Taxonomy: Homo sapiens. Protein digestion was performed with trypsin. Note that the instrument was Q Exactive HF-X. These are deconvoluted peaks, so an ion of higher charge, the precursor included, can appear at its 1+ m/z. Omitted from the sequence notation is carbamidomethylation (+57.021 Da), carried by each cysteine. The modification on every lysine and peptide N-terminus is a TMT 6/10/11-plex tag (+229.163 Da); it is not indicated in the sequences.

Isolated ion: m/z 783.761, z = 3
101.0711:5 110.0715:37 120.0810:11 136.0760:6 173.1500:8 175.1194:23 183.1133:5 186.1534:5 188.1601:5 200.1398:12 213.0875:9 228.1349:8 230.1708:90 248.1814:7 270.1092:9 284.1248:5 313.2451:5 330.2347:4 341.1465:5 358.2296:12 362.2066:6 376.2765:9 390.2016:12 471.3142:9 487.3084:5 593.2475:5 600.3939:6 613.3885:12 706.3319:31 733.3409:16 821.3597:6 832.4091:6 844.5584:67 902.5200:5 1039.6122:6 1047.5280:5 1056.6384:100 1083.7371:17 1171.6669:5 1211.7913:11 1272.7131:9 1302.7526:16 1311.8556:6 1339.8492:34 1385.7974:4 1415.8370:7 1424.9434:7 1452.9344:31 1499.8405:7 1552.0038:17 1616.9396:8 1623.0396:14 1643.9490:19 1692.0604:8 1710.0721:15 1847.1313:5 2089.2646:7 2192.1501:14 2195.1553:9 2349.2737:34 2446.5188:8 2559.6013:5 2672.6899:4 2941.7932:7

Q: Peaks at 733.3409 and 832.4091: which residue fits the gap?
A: Observed 99.0682, residue mass 99.0684, matched to valine (V).

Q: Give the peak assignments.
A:
175.1194  y1
593.2475  y5
706.3319  y6
821.3597  y7
1047.5280  y9
1616.9396  y12
390.2016  b1
733.3409  b4
832.4091  b5
1302.7526  b7
1415.8370  b8
1643.9490  b10
362.2066  a1
2349.2737  precursor
230.1708  whole tag

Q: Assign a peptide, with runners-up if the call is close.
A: CVEDVLKLIDIGNSCR, firm, 99%

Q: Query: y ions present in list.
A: y1, y5, y6, y7, y9 and y12.

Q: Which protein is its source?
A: Kinesin-like protein KIF2A (KIF2A, O00139), residues 406 to 421.

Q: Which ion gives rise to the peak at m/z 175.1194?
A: Ion: y1. m/z: 175.1194. Corresponds to the last residue (R), charge 1+.

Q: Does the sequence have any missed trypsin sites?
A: 1 missed, following K7.